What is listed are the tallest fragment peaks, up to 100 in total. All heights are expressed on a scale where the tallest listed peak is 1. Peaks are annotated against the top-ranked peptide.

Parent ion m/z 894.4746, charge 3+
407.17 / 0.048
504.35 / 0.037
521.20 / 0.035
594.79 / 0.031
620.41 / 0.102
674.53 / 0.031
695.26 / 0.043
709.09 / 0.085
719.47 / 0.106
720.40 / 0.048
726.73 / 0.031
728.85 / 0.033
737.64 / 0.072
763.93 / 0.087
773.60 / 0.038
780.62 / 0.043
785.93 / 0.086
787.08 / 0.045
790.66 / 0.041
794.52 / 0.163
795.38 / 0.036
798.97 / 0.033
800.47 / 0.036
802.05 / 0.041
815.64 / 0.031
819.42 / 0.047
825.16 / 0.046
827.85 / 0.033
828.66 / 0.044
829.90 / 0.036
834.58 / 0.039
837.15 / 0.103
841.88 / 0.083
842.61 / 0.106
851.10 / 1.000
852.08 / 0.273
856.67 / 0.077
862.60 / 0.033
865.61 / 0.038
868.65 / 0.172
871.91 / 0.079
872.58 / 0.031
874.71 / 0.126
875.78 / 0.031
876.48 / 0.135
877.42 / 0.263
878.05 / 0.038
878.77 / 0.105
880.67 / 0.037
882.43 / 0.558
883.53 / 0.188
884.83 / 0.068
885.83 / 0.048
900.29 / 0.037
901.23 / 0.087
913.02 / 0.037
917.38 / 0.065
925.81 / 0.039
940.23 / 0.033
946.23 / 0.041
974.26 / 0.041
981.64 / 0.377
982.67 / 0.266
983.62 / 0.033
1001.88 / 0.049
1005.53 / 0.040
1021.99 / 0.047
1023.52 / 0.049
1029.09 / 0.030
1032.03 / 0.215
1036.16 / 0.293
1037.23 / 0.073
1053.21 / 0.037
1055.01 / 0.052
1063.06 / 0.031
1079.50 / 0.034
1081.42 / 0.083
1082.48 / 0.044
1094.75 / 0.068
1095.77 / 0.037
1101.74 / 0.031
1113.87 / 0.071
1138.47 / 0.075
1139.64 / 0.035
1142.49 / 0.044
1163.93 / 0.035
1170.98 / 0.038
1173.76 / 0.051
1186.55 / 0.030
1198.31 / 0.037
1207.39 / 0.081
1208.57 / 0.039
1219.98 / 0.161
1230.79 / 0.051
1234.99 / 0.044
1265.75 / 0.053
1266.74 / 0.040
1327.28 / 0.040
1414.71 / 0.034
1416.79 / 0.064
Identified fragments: 407.17 = y_3 | 521.20 = y_4 | 620.41 = y_5 | 719.47 = y_6 | 882.43 = y_7 | 981.64 = y_8 | 1094.75 = y_9 | 1265.75 = y_11 | 1029.09 = y_18(2+) | 819.42 = b_7 | 1173.76 = b_11 | 1230.79 = b_12 | 1416.79 = b_13 | 709.09 = b_13(2+) | 794.52 = b_15(2+) | 851.10 = b_16(2+) | 1032.03 = b_19(2+) | 1081.42 = b_20(2+) | 1219.98 = b_22(2+) | 872.58 = b_8-18 | 720.40 = y_6 isotope | 883.53 = y_7 isotope | 982.67 = y_8 isotope | 1095.77 = y_9 isotope | 1266.74 = y_11 isotope
Putative peptide: LVEGILH[Carbamidomethyl]APDAGWGNLVYVVNYPK [0.50]; [Carbamidomethyl]-LVEGILHAPDAGWGNLVYVVNYPK [0.10]; LVE[Carbamidomethyl]GILHAPDAGWGNLVYVVNYPK [0.05]
Precursor neutral mass: 2680.402 Da

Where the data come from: The sample was sourced from Rattus norvegicus. Affinity purification of beta-catenin from rat aortic vascular smooth muscle cells (A10) followed by LC-MS/MS to identify novel beta-catenin interacting proteins. Anti-beta-catenin immunoprecipitates were compared with pre-immune rabbit serum negative control pull-downs from separate biological replicates. The sample: strain: A10 (ATCC CRL-1476); material: aortic vascular smooth muscle cells; medium: high glucose DMEM with 10% fetal bovine serum; treatment: anti-beta-catenin antibody pull-down; extract: immunoprecipitate eluate. Digestion: trypsin. Note that the data were acquired on LTQ Orbitrap Elite with CID fragmentation. Fragments were measured at unit resolution, so match them within 0.5 m/z.